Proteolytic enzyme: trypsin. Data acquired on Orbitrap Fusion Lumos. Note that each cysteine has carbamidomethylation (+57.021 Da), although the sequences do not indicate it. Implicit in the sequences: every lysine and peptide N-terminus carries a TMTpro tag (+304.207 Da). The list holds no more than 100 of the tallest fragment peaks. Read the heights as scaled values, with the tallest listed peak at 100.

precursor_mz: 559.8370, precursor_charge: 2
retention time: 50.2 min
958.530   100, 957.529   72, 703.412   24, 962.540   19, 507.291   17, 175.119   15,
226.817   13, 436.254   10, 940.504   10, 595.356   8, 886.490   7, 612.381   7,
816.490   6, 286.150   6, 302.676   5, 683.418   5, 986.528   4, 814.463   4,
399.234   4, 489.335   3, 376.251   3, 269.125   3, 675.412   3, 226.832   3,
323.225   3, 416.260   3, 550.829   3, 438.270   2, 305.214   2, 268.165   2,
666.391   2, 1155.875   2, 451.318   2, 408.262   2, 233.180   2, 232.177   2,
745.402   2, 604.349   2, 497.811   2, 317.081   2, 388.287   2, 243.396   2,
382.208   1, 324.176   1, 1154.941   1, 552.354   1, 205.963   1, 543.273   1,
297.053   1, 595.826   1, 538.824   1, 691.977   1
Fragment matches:
| m/z | ion |
|---|---|
| 703.41 | b4 |
| 507.29 | b2 |
| 175.12 | y1 |
| 436.25 | b1 |
| 595.36 | y5-NH3 |
| 612.38 | y5 |
| 816.49 | b5 |
| 286.15 | y2-NH3 |
| 683.42 | y6 |
| 399.23 | y3-NH3 |
| 675.41 | a4 |
| 416.26 | y3 |
| 550.83 | precursor-H2O++ |
| 438.27 | internal-PVIQ |
| 305.21 | tag ion |
| 268.17 | internal-APV |
| 666.39 | y6-NH3 |
| 408.26 | a1 |
| 604.35 | b3 |
Top hit: MAPVIQR - 0.99
Modifications: only the fixed ones
Molecular formula: C43[13C]7H88N12[15N]2O12S
Theoretical neutral mass: 1117.6602 Da
Precursor mass error: -0.7 ppm
Share of listed intensity explained: 30%
Bonds covered: 6 of 6
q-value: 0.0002
Observed mass: 1117.659 Da
Order taken from the database: none